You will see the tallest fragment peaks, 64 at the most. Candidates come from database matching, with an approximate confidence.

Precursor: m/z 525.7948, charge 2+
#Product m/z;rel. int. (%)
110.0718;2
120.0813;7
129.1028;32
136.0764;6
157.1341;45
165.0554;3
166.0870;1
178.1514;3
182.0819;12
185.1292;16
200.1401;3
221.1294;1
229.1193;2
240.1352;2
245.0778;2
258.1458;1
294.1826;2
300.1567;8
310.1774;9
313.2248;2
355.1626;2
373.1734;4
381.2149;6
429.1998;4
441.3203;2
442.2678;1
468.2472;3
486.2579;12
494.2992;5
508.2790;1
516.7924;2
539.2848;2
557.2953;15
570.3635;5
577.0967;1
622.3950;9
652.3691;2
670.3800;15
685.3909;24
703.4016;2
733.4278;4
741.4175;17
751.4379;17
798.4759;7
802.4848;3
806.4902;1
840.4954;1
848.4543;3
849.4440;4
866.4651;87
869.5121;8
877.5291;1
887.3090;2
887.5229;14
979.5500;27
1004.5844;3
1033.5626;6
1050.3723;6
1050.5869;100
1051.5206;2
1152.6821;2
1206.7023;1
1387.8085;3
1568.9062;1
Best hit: ALDEKIAKY, 99%
Modifications: none
Elemental formula: C48H79N11O15
Monoisotopic mass: 1049.5757 Da
Precursor mass error: -0.6 ppm
Share of listed intensity explained: 76%
Bond coverage: 8 of 8
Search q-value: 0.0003
Source protein: Nucleolar GTP-binding protein 2 (GNL2, Q13823)
Protein positions: 599-607
Taxon: Homo sapiens
Observed mass: 1049.575 Da
Residues whose order the peaks leave open: none
Annotation: {"parent": 1050.5869, "y_7": 866.4651, "a_2": 157.1341, "y_8": 979.5500, "y_6": 751.4379, "b_7": 741.4175, "b_2": 185.1292, "b_5": 557.2953, "b_6": 670.3800, "y_1": 182.0819, "int LDEK": 486.2579, "y_5": 622.3950, "y_2": 310.1774, "b_8": 869.5121, "b_3": 300.1567, "imm Y": 136.0764, "y_3": 381.2149, "y_4": 494.2992, "int DEK": 373.1734, "y_7-NH3": 849.4440, "b_4": 429.1998, "y_6-H2O": 733.4278, "int AK": 200.1401, "y_7-H2O": 848.4543, "int DE": 245.0778, "int EK-H2O": 240.1352, "parent-H2O^2": 516.7924, "int LD": 229.1193, "int KIAK": 441.3203, "b_6-H2O": 652.3691, "int KIA": 313.2248, "int DEK-H2O": 355.1626, "b_5-H2O": 539.2848, "int EKIA": 442.2678, "int EK": 258.1458}

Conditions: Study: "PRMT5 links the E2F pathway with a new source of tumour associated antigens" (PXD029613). Sample origin: Homo sapiens. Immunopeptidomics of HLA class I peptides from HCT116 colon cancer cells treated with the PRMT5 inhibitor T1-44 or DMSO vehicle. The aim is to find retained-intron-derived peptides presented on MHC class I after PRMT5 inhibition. Sample conditions: strain: HCT116; material: colon cancer cells. Peptides analyzed as is, no protease digest. The instrument in this experiment was Orbitrap Fusion Lumos.